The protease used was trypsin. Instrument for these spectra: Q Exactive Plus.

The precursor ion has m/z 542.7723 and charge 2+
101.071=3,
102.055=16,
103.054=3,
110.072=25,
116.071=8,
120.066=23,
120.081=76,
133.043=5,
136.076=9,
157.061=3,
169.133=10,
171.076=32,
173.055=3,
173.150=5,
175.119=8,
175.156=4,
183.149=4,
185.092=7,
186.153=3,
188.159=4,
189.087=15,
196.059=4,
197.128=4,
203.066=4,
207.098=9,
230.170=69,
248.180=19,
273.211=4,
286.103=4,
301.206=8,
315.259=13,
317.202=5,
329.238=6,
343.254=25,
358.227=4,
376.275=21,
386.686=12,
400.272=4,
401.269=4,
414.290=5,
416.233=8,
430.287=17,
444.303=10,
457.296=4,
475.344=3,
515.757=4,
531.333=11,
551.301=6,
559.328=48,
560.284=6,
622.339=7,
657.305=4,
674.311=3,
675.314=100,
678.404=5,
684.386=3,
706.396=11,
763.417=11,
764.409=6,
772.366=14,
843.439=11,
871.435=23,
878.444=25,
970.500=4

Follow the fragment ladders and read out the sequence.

Neutral mass 1083.530 Da (precursor m/z 542.7723, 2+).

b series, read from the N-terminus, beginning at a proton (1.007):
b1 343.254: +342.247 = L/I with the terminal +229.16
b2 430.287: +87.033 = S
b3 559.328: +129.041 = E
b4 706.396: +147.068 = F
b5 763.417: +57.021 = G
b6 878.444: +115.027 = D
End of the b ladder to MH+ - H2O: 188.08 = a gap that fits S + T (order open)

From these steps alone: [TMT6plex]-LSEFGD[188.08 Da]. Read L as L or I.

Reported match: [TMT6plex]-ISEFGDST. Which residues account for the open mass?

ST weighs 188.080, for the gap of 188.08.
Total: 1083.529 Da calculated, 1083.530 Da from the precursor.

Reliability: 99%
Annotated peaks: 102.055 y1-H2O, 120.066 y1, 120.081 imm(F), 189.087 y2-H2O, 207.098 y2, 230.170 tag ion, 315.259 a1, 343.254 b1, 430.287 b2, 531.333 a3, 559.328 b3, 678.404 a4, 706.396 b4, 763.417 b5, 878.444 b6